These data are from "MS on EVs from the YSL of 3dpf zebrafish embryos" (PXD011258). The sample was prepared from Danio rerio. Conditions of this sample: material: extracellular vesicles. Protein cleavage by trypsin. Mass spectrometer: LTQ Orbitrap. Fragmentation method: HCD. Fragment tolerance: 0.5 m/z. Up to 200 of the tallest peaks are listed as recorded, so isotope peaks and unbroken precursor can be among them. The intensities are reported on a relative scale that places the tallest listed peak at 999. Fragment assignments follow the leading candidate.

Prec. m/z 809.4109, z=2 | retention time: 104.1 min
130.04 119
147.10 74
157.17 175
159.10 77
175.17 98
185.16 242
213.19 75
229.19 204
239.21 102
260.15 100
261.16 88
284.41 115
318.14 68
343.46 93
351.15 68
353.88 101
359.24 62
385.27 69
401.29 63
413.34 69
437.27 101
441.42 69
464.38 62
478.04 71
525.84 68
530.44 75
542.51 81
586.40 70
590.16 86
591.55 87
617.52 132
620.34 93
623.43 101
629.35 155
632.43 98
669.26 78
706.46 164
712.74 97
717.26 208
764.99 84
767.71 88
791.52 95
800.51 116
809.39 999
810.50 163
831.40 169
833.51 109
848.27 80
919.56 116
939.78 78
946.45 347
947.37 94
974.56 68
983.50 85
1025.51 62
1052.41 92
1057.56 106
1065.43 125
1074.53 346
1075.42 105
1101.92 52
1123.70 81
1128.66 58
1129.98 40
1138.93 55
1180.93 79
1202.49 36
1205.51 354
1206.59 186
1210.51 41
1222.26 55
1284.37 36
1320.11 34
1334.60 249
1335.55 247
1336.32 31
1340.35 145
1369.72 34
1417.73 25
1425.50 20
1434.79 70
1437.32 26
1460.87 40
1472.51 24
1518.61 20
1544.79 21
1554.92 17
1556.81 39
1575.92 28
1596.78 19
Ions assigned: y(1) +R 175.17 | y(3) +LL 401.29 | y(4) +E 530.44 | y(5) +S 617.52 | y(7) +DV 831.40 | y(8) +D 946.45 | y(9) +Q 1074.53 | y(10) +M 1205.51 | y(11) +E 1334.60 | y(12)++ +V 717.26 | b(2) +AL 185.16 | b(4) +VE 413.34 | b(9)-H2O 983.50 | b(13)-H2O 1425.50 | a(2) 157.17 | a(4) 385.27 | precursor-H2O++ 800.51 | y(8) isotope 947.37 | y(9) isotope 1075.42 | y(10) isotope 1206.59 | y(11) isotope 1335.55
Sequences that fit:
1. ALVEMQDDVSELLR (almost certain)
Modifications: none
Monoisotopic mass: 1616.8080 Da
Matched intensity: 36%
Backbone bonds with an ion: 10 of 13
Neutral mass: 1616.807 Da